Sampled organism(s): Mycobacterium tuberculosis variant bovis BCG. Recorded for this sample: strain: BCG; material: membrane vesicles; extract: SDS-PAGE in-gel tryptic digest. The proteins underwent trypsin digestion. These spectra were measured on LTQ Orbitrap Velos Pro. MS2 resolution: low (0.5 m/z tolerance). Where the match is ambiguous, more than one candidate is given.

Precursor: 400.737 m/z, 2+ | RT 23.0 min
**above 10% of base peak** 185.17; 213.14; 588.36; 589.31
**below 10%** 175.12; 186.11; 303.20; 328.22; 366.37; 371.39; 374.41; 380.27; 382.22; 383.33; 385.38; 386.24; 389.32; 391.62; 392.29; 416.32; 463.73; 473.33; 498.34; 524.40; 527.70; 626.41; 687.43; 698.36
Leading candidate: LVDGLQR
Confidence: 0.99
PTMs: none
Bonds covered: 6 of 6
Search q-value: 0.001
Order not fixed by the main ion series: none
What each peak is:
  175.12 y1
  185.17 a2
  213.14 b2
  303.20 y2
  328.22 b3
  416.32 y3
  473.33 y4
  498.34 b5
  588.36 y5
  589.31 y5+i
  626.41 b6
  687.43 y6